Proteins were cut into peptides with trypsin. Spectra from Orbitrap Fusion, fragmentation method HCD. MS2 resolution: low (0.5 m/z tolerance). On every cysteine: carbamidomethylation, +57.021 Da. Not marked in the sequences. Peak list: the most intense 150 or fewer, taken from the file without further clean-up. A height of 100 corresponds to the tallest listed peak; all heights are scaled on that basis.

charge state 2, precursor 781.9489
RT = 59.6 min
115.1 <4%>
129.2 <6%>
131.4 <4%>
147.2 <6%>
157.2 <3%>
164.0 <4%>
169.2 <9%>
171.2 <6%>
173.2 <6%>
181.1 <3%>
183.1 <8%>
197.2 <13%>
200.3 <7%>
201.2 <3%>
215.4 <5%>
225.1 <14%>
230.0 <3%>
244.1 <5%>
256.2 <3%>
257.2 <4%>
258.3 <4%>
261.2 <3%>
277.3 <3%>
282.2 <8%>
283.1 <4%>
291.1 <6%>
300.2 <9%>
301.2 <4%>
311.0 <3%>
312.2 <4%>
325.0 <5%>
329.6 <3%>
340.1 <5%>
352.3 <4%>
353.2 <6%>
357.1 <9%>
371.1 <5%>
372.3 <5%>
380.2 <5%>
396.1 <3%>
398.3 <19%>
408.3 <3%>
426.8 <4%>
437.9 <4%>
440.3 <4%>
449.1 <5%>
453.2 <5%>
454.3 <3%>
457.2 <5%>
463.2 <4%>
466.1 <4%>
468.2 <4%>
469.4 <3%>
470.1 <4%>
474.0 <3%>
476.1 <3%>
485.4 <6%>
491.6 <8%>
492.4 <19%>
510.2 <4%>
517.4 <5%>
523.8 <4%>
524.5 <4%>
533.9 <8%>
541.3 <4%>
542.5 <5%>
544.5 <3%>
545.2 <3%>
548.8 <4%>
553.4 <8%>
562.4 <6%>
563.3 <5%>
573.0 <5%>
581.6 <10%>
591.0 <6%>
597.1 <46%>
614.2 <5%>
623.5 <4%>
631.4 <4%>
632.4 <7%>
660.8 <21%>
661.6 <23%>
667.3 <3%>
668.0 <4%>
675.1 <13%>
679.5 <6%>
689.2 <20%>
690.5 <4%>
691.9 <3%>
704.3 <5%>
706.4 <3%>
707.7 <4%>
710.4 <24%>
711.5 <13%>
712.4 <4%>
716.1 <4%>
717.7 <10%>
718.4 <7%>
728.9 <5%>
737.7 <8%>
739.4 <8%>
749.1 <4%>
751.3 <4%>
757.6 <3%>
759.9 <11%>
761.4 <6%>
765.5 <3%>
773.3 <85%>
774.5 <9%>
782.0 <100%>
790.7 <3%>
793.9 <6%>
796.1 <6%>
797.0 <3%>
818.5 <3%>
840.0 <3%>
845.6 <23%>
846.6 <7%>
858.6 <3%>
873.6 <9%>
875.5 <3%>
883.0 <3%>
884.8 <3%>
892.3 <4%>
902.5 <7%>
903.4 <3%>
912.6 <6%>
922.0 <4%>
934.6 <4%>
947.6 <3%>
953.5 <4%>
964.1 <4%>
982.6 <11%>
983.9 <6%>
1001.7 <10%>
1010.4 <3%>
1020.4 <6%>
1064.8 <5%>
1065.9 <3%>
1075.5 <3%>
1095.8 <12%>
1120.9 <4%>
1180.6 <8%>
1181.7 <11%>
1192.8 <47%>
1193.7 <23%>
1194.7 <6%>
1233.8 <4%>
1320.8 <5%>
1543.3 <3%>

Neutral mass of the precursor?
1561.883 Da, from (m/z − 1.00728) × 2.

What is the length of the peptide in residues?
It has 16 residues.

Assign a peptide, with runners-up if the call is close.
ELGAPIHALVLGTGSK
Confidence: very high

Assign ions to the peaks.
129.2 [y1-H2O] | 147.2 [y1] | 225.1 [b2-H2O] | 282.2 [b3-H2O] | 291.1 [y3] | 300.2 [b3] | 353.2 [b4-H2O] | 440.3 [a5] | 468.2 [b5] | 553.4 [a6] | 562.4 [y6] | 581.6 [b6] | 597.1 [y12 2+] | 632.4 [y13 2+] | 661.6 [y7] | 690.5 [a7] | 717.7 [y15 2+] | 718.4 [b7] | 773.3 [parent-H2O 2+] | 845.6 [y9] | 846.6 [y9 iso1] | 902.5 [b9] | 903.4 [b9 iso1] | 982.6 [y10] | 1001.7 [b10] | 1095.8 [y11] | 1192.8 [y12] | 1193.7 [y12 iso1] | 1320.8 [y14]

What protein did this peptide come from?
Electron transfer flavoprotein subunit alpha (KEC54_08895, A0AAX3WJC6), residues 27 to 42; the same sequence is also encoded elsewhere (other genes: 2).

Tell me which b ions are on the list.
b3, b5, b6, b7, b9 and b10.

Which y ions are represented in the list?
y1, y3, y6, y7, y9, y10, y11, y12, y13, y14 and y15.

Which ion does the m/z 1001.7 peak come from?
The annotation at m/z 1001.7 is b10, which stands for the first 10 residues (ELGAPIHALV), charge 1+.